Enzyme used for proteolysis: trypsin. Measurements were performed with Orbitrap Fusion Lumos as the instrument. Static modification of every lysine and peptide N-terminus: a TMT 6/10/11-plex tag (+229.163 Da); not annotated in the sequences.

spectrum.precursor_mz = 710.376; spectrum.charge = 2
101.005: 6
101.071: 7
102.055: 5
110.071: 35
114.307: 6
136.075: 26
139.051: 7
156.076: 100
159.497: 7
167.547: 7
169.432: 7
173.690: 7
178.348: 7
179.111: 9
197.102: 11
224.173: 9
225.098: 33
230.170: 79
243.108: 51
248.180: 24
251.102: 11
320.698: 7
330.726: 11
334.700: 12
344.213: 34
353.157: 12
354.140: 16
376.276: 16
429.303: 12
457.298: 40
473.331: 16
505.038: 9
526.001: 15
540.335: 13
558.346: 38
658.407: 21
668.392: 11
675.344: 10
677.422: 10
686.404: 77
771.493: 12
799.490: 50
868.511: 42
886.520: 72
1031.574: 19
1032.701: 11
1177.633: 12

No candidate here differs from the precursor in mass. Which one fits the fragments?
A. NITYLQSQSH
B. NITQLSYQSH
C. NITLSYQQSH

B, namely NITQLSYQSH. Matched b and y ions stand at 6 for A, 9 for B and 6 for C.

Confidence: firm
Fragment ions: 101.07: immonium Q | 110.07: immonium H | 136.08: immonium Y | 156.08: y1 | 225.10: y2-H2O | 230.17: whole tag | 243.11: y2 | 251.10: int SY | 344.21: b1 | 353.16: y3-H2O | 354.14: y3-NH3 | 429.30: a2 | 457.30: b2 | 540.34: b3-H2O | 558.35: b3 | 658.41: a4 | 668.39: b4-H2O | 686.40: b4 | 771.49: a5 | 799.49: b5 | 868.51: b6-H2O | 886.52: b6 | 1031.57: b7-H2O | 1177.63: b8